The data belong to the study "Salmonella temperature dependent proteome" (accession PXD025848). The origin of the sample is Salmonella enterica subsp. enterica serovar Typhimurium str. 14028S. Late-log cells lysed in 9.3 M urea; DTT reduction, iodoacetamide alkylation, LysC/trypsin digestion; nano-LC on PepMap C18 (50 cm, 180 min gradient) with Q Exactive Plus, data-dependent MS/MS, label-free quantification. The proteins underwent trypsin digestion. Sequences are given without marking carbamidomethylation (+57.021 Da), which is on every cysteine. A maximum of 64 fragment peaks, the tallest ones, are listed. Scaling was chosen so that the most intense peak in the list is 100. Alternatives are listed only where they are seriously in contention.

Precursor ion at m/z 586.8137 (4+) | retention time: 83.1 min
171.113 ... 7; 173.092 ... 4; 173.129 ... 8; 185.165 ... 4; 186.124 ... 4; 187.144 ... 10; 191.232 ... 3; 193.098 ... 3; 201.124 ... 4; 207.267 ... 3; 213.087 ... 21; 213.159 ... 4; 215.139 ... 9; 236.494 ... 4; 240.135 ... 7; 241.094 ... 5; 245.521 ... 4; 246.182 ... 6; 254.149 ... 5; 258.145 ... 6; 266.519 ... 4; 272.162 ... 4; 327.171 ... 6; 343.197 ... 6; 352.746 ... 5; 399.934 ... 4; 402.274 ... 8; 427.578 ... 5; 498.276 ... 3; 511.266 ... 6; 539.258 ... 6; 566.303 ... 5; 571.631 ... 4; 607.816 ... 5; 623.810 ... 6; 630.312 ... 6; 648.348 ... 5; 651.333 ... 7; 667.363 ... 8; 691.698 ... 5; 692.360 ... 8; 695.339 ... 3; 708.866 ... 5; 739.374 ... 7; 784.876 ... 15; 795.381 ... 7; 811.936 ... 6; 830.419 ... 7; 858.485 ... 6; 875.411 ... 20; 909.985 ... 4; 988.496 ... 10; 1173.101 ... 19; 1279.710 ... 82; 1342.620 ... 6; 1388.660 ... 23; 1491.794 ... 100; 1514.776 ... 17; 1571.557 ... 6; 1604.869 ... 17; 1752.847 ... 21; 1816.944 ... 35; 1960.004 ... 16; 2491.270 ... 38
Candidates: {"GVGNSIPDIPDPVARHTTDGVVK": "90%"}
Mods: none
Chemical formula: C101H166N30O34
Intensity explained: 38%
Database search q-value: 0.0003
Labelled peaks:
y2	246.182
y3++	173.129
y4	402.274
y12	1279.710
y14	1491.794
y15	1604.869
y17	1816.944
y9-NH3++	498.276
a3	186.124